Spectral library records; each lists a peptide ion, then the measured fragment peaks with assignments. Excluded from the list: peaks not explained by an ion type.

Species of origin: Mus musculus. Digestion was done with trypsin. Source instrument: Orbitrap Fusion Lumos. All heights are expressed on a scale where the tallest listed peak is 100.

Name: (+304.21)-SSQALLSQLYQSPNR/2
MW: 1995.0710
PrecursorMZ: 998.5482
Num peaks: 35
101.071 13 Q immonium
112.087 11 R-NH3 immonium
136.076 18 Y immonium
175.120 56 y1
212.104 13 internal-PN
216.100 29 internal-SQ
272.138 13 y2-NH3
305.216 35 intact tag
329.183 13 internal-LSQ
364.256 17 a1
369.188 51 y3-NH3
386.216 49 y3
392.249 56 b1
456.225 29 y4-NH3
473.249 33 y4
479.282 24 b2
579.346 20 a3
601.306 25 y5
607.337 65 b3
650.387 28 a4
678.378 100 b4
764.373 26 y6
791.458 90 b5
904.545 39 b6
990.042 21 precursor-NH3++
991.576 16 b7
992.581 16 b7 iso1
1005.513 14 y8
1092.555 45 y9
1093.553 62 y9 iso1
1119.628 12 b8
1205.638 27 y10
1318.732 12 y11
1389.754 20 y12
1390.770 33 y12 iso1
Confidence: 0.99

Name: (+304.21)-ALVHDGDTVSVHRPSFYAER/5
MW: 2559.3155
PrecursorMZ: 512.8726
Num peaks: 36
110.072 100 H immonium
112.087 6 R-NH3 immonium
120.081 22 F immonium
136.076 20 Y immonium
158.094 7 y1-NH3
175.120 35 y1
253.094 11 internal-HD
294.168 7 internal-HR
304.163 5 y2
305.216 7 intact tag
324.171 4 internal-SVH
363.238 13 b4++
375.201 12 y3
376.255 25 b1
378.179 4 y6-NH3++
388.201 5 y9+++
420.751 16 b5++
425.146 11 internal-HDGD
449.263 12 b6++
489.336 40 b2
497.772 4 b7-H2O++
506.776 64 b7++
538.265 10 y4
548.293 37 b8-H2O++
557.299 19 b8++
573.284 4 y9-NH3++
581.793 40 y9++
588.406 50 b3
631.327 17 y10++
666.334 6 y11-NH3++
674.843 68 y11++
724.383 9 y12++
772.378 4 y6
852.420 5 y15-NH3++
918.446 4 y16++
1008.506 5 y8-NH3
Confidence: 0.99

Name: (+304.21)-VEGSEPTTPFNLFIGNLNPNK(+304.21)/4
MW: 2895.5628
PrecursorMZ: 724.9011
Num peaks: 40
102.055 16 E immonium
120.081 19 F immonium
171.113 8 internal-IG
172.073 6 internal-GN
200.141 5 internal-NL-CO
212.104 6 internal-NP
217.135 11 internal-PF-CO
228.135 9 internal-NL
245.130 9 internal-PF
285.158 8 internal-IGN
305.216 12 intact tag
331.713 30 y3++
359.173 32 internal-PFN
375.207 7 internal-FNL
376.288 6 a1
404.285 22 b1
451.322 32 y1
472.258 17 internal-PFNL
533.328 13 b2
544.282 7 internal-PTTPF
548.341 7 y2-NH3
565.366 31 y2
590.351 16 b3
619.326 9 internal-PFNLF
645.396 5 y3-NH3
649.388 7 a4
659.372 15 b4-H2O
662.418 100 y3
677.382 29 b4
759.441 4 y4-NH3
776.461 15 y4
778.429 19 a5
788.416 12 b5-H2O
806.424 100 b5
903.481 4 b6
986.518 8 b7-H2O
1004.527 7 b7
1060.610 6 y7
1087.561 10 b8-H2O
1105.573 10 b8
Confidence: 0.99